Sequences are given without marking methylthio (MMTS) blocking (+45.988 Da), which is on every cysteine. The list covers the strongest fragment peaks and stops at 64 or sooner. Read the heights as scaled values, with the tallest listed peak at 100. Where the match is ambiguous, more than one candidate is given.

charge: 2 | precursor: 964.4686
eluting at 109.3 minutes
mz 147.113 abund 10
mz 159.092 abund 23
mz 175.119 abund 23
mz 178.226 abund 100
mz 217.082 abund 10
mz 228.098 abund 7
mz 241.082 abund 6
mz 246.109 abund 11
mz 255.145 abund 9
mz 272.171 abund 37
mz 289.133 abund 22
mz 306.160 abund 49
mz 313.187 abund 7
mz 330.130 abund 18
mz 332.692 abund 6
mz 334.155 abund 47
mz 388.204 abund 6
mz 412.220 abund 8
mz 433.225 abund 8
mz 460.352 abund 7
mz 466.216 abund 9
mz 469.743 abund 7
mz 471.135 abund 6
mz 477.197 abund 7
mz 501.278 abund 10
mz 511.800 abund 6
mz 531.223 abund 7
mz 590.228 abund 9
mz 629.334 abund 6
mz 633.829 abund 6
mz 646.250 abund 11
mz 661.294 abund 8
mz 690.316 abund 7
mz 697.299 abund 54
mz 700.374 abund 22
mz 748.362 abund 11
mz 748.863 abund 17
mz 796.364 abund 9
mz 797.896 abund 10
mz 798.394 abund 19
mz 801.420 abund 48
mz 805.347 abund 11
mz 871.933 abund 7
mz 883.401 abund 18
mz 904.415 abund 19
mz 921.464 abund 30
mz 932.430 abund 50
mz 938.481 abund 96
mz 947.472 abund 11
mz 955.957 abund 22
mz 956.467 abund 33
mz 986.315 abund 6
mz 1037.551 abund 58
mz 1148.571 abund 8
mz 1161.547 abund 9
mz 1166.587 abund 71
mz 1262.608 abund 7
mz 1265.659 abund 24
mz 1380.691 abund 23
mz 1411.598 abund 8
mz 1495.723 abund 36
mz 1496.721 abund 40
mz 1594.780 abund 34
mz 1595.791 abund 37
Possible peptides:
1. WFVDDVEVHTAQTQPR (confidence 99%)
Modified residues: none
Mass error: +0.1 ppm
Measured neutral mass: 1926.923 Da
Order not fixed by the main ion series: W1-F2, T13-Q14
Matched peaks:
| m/z | ion |
|---|---|
| 938.48 | y8 |
| 1166.59 | y10 |
| 1037.55 | y9 |
| 306.16 | a2 |
| 801.42 | y7 |
| 334.16 | b2 |
| 1496.72 | y13 M+1 |
| 272.17 | y2 |
| 1595.79 | y14 M+1 |
| 1495.72 | y13 |
| 1594.78 | y14 |
| 956.47 | p-NH3++ M+1 |
| 921.46 | y8-NH3 |
| 1265.66 | y11 |
| 159.09 | Imm-W |
| 175.12 | y1 |
| 1380.69 | y12 |
| 700.37 | y6 |
| 955.96 | p-NH3++ |
| 798.39 | y14++ M+1 |
| 330.13 | int. VDD |
| 748.86 | y13++ M+1 |
| 748.36 | y13++ |
| 797.90 | y14++ |
| 501.28 | y4 |
| 255.15 | y2-NH3 |
| 433.23 | b3 |
| 1148.57 | y10-H2O |
| 469.74 | y8++ |
| 477.20 | int. FVDD |
| 629.33 | y5 |

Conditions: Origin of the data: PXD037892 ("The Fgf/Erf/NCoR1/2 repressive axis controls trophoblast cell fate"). The analysed material came from Mus musculus. Sample details: strain: TSGFP trophoblast stem cell line; material: trophoblast stem cells; genotype: Tbl1x-3xFlag overexpression; treatment: PD0325901; dose: 3 µM; extract: anti-FLAG co-immunoprecipitation of nuclear extract, on-bead digest; method: Orbitrap Fusion Lumos. Protease: trypsin. MS2 fragmentation method: HCD.